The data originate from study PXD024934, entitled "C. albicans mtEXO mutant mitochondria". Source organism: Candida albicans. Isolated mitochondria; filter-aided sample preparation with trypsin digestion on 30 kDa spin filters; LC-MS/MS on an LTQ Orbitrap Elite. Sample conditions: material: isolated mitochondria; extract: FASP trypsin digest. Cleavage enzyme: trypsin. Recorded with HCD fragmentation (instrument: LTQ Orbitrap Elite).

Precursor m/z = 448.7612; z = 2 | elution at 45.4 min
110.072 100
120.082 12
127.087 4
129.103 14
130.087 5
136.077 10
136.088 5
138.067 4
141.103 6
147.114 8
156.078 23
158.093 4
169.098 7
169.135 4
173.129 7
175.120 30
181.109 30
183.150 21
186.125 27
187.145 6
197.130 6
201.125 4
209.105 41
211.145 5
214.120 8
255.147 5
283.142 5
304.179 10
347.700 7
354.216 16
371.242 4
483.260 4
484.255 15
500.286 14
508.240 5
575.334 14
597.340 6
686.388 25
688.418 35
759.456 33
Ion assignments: {"175.120": "y1", "371.242": "y3", "575.334": "y5", "688.418": "y6", "759.456": "y7", "209.105": "b2", "158.093": "y1-NH3", "354.216": "y3-NH3", "304.179": "b3-H2O", "181.109": "a2", "169.135": "PV-CO internal", "197.130": "PV internal", "110.072": "Imm-H", "120.082": "Imm-F"}
ID: HALGFPVR
P(correct): 0.99
Formula: C42H65N13O9
Monoisotopic mass: 895.5028 Da
Mass error: +5.6 ppm
Explained intensity: 58%
Bond coverage: 5 of 7
Species: Candida albicans
Neutral mass: 895.508 Da
Residues whose order the peaks leave open: G4-F5, P6-V7